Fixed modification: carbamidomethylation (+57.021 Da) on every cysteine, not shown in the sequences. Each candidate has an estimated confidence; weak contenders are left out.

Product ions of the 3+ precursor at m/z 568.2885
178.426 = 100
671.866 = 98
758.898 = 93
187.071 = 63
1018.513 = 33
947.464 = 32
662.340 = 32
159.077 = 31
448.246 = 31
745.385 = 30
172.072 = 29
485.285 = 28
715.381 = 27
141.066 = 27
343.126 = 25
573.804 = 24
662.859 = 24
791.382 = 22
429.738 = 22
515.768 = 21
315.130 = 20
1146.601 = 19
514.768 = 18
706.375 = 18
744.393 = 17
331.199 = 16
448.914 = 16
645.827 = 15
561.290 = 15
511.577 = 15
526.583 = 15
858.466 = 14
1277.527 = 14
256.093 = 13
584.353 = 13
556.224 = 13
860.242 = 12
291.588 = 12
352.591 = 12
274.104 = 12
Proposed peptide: ADSSPVKAGVETT[Formyl]TPSK - possible / ADSSPVKAGVETTT[Formyl]PSK - possible
Too few site-determining ions to place the modification firmly.
Peaks accounted for, taking the likeliest candidate: 671.87 (y(13)++); 758.90 (y(15)++); 187.07 (b(2)); 1018.51 (y(10)); 947.46 (y(9)); 662.34 (y(6)); 159.08 (a(2)); 715.38 (y(14)++); 343.13 (b(4)-H2O); 573.80 (y(11)++); 662.86 (y(13)-H2O++); 791.38 (y(7)); 1146.60 (y(11)); 706.38 (y(14)-H2O++); 331.20 (y(3)); 561.29 (y(5)); 256.09 (b(3)-H2O); 274.10 (b(3))

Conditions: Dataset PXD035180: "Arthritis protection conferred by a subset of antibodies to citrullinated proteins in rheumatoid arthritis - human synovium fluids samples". The sample was sourced from Homo sapiens. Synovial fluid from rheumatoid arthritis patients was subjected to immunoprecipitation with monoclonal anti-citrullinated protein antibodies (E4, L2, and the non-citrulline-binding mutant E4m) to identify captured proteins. The sample: material: synovial fluid, immunoprecipitated; clinical group: rheumatoid arthritis. Digest: trypsin. Acquisition: HCD on Orbitrap Fusion Lumos.